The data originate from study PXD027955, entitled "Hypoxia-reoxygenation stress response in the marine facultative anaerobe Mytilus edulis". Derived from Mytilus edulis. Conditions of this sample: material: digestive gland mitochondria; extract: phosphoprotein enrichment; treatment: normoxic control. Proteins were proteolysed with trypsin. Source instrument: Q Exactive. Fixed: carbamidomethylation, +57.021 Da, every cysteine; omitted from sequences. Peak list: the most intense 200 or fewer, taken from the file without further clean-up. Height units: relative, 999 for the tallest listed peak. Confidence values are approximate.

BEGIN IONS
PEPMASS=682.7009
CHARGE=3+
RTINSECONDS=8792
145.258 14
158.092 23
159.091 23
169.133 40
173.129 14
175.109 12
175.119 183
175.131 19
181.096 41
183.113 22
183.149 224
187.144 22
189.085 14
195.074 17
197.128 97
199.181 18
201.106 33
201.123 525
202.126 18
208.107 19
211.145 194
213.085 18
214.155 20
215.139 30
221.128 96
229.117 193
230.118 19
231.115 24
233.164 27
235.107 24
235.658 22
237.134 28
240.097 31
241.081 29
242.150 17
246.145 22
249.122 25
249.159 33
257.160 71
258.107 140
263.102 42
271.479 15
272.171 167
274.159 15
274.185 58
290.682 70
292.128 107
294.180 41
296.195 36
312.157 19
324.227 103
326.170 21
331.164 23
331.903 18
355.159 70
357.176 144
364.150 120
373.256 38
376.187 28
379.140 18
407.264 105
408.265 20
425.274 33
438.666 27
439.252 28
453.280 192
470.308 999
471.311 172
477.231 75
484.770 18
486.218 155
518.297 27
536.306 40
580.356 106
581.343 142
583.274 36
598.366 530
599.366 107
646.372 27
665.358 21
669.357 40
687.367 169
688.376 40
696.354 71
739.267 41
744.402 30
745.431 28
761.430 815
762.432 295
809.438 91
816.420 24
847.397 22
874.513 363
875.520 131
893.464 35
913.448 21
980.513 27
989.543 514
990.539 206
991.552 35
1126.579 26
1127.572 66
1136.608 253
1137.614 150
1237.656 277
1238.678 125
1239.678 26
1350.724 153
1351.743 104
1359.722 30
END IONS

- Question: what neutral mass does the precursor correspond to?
  The neutral mass is 2045.081 Da, from (m/z − 1.00728) × 3.

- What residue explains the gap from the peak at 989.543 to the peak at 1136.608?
  Taking the difference yields 147.065, in agreement with phenylalanine (F), residue mass 147.068.

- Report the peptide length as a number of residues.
  Residue count: 17.

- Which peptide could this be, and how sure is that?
  DLQEPILTFDLYQPVVR
Est. probability: 0.99

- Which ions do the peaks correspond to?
  - y(4)+, 470.308
- y(6)+, 761.430
- y(5)+, 598.366
- a(2)+, 201.123
- y(8)+, 989.543
- y(7)+, 874.513
- y(6)+ isotope, 762.432
- y(10)+, 1237.656
- y(9)+, 1136.608
- PI-CO internal, 183.149
- y(8)+ isotope, 990.539
- PI internal, 211.145
- b(2)+, 229.117
- y(4)-NH3+, 453.280
- y(1)+, 175.119
- y(4)+ isotope, 471.311
- PILTFD internal, 687.367
- b(4)+, 486.218
- y(9)+ isotope, 1137.614
- b(3)+, 357.176
- y(5)-NH3+, 581.343
- QE internal, 258.107
- y(7)+ isotope, 875.520
- TFD internal, 364.150
- YQ internal, 292.128
- y(5)+ isotope, 599.366
- PIL internal, 324.227
- PV internal, 197.128
- TF-CO internal, 221.128
- b(7)+, 809.438
- LTFD internal, 477.231
- b(6)+, 696.354
- y(2)-NH3+, 257.160
- QEP internal, 355.159
- y(2)+, 274.185
- FD internal, 263.102
- PV-CO internal, 169.133
- PILTFD internal isotope, 688.376
- y(3)+, 373.256
- PVV internal, 296.195
- b(5)+, 583.274
- b(8)-NH3+, 893.464
- PILT internal, 425.274
- QE-H2O internal, 240.097
- LT internal, 215.139
- y(6)-NH3+, 744.402
- FDL internal, 376.187
- TF internal, 249.122
- FD-CO internal, 235.107
- y(1)-NH3+, 158.092
- y(4)++, 235.658
- LT-CO internal, 187.144
- LQ-CO internal, 214.155
- a(2)+ isotope, 202.126
- LQ internal, 242.150

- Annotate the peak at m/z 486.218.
  The peak at m/z 486.218 comes from b(4)+, that is, the first 4 residues (DLQE), charge 1+.